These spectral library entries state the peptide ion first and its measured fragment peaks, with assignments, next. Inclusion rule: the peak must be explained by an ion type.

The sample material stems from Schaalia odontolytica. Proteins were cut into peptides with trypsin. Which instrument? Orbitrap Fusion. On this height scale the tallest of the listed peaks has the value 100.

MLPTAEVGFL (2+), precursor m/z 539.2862
(120.081,100) = F immonium
(132.102,44) = y1
(171.113,4) = internal-PT-28
(177.102,23) = internal-GF-28
(181.097,6) = internal-PT-18
(199.108,6) = internal-PT
(205.097,14) = internal-GF
(217.137,55) = a2
(245.132,11) = b2
(252.133,9) = internal-PTA-18
(270.146,11) = internal-PTA
(279.170,29) = y2
(300.155,4) = internal-AEV
(304.164,7) = internal-VGF
(336.190,4) = y3
(357.174,3) = internal-AEVG
(399.187,68) = internal-PTAE
(435.261,6) = y4
(496.255,4) = b5-18
(498.256,33) = internal-PTAEV
(514.270,4) = b5
(555.277,43) = internal-PTAEVG
(625.308,3) = b6-18
(643.309,32) = b6
(742.385,5) = b7
(771.402,13) = a8
(781.390,12) = b8-18
(799.396,32) = b8
(815.418,7) = y8-18
(833.433,18) = y8
ID confidence: 0.99